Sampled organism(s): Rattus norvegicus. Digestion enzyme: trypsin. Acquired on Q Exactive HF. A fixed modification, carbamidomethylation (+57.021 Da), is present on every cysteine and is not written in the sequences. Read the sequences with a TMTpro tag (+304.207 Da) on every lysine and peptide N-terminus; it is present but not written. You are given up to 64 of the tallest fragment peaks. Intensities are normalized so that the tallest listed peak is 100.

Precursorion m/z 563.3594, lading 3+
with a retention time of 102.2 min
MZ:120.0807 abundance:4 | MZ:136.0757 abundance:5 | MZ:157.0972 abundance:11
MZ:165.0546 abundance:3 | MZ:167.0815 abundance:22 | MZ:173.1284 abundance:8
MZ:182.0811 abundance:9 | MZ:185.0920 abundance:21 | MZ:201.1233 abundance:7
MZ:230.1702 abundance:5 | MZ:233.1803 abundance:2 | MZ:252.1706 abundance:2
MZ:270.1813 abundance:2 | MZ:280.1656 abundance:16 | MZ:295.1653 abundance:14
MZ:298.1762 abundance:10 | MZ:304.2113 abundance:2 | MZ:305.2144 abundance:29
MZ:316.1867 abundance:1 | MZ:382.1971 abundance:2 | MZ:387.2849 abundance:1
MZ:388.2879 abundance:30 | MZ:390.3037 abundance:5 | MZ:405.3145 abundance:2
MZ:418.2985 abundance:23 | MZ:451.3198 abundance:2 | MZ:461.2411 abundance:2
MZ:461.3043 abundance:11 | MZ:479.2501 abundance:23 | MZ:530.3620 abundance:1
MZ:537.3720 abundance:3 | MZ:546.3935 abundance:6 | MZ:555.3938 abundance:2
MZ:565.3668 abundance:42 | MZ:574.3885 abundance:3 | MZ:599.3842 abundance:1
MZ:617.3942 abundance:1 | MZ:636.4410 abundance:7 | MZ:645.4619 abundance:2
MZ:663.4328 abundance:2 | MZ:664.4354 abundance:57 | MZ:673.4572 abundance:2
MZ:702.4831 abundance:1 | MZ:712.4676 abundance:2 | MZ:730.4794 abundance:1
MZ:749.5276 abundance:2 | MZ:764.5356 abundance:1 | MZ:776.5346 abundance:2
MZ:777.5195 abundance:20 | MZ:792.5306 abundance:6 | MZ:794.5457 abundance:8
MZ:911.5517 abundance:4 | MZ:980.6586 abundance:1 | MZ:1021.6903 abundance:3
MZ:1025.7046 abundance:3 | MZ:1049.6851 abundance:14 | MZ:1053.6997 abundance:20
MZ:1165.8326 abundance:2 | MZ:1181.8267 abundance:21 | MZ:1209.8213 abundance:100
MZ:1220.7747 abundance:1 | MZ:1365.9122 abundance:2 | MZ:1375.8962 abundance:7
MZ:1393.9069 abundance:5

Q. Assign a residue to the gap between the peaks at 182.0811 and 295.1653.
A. The step is 113.0842; leucine or isoleucine (L/I) has residue mass 113.0841 and matches it.

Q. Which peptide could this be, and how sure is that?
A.
1. LFVIKPSLY [0.99]

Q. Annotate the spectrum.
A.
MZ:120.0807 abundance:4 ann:immonium F | MZ:136.0757 abundance:5 ann:immonium Y | MZ:157.0972 abundance:11 ann:int(PS-CO)
MZ:165.0546 abundance:3 ann:? | MZ:167.0815 abundance:22 ann:int(PS-H2O) | MZ:173.1284 abundance:8 ann:int(SL-CO)
MZ:182.0811 abundance:9 ann:y1 | MZ:185.0920 abundance:21 ann:int(PS) | MZ:201.1233 abundance:7 ann:int(SL)
MZ:230.1702 abundance:5 ann:? | MZ:233.1803 abundance:2 ann:? | MZ:252.1706 abundance:2 ann:?
MZ:270.1813 abundance:2 ann:? | MZ:280.1656 abundance:16 ann:int(PSL-H2O) | MZ:295.1653 abundance:14 ann:y2
MZ:298.1762 abundance:10 ann:int(PSL) | MZ:304.2113 abundance:2 ann:? | MZ:305.2144 abundance:29 ann:whole tag
MZ:316.1867 abundance:1 ann:? | MZ:382.1971 abundance:2 ann:y3 | MZ:387.2849 abundance:1 ann:?
MZ:388.2879 abundance:30 ann:? | MZ:390.3037 abundance:5 ann:a1 | MZ:405.3145 abundance:2 ann:?
MZ:418.2985 abundance:23 ann:b1 | MZ:451.3198 abundance:2 ann:? | MZ:461.2411 abundance:2 ann:y4-H2O
MZ:461.3043 abundance:11 ann:? | MZ:479.2501 abundance:23 ann:y4 | MZ:530.3620 abundance:1 ann:int(KP)
MZ:537.3720 abundance:3 ann:a2 | MZ:546.3935 abundance:6 ann:int(IK) | MZ:555.3938 abundance:2 ann:?
MZ:565.3668 abundance:42 ann:b2 | MZ:574.3885 abundance:3 ann:? | MZ:599.3842 abundance:1 ann:int(KPS-H2O)
MZ:617.3942 abundance:1 ann:int(KPS) | MZ:636.4410 abundance:7 ann:a3 | MZ:645.4619 abundance:2 ann:int(VIK)
MZ:663.4328 abundance:2 ann:? | MZ:664.4354 abundance:57 ann:b3 | MZ:673.4572 abundance:2 ann:?
MZ:702.4831 abundance:1 ann:? | MZ:712.4676 abundance:2 ann:? | MZ:730.4794 abundance:1 ann:int(IKPS)
MZ:749.5276 abundance:2 ann:a4 | MZ:764.5356 abundance:1 ann:? | MZ:776.5346 abundance:2 ann:?
MZ:777.5195 abundance:20 ann:b4 | MZ:792.5306 abundance:6 ann:int(FVIK) | MZ:794.5457 abundance:8 ann:?
MZ:911.5517 abundance:4 ann:y5 | MZ:980.6586 abundance:1 ann:? | MZ:1021.6903 abundance:3 ann:?
MZ:1025.7046 abundance:3 ann:? | MZ:1049.6851 abundance:14 ann:? | MZ:1053.6997 abundance:20 ann:?
MZ:1165.8326 abundance:2 ann:? | MZ:1181.8267 abundance:21 ann:a5 | MZ:1209.8213 abundance:100 ann:b5
MZ:1220.7747 abundance:1 ann:? | MZ:1365.9122 abundance:2 ann:a7 | MZ:1375.8962 abundance:7 ann:b7-H2O
MZ:1393.9069 abundance:5 ann:b7

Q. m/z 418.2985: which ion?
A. The ion at m/z 418.2985 is b1, corresponding to the first residue (L), charge 1+.

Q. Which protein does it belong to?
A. NADH dehydrogenase [ubiquinone] 1 beta subcomplex subunit 5, mitochondrial (Ndufb5, D4A565), residues 96 to 104 (shared; other genes: 1).

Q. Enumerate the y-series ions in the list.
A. y1, y2, y3, y4 and y5.

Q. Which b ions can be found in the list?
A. b1, b2, b3, b4, b5 and b7.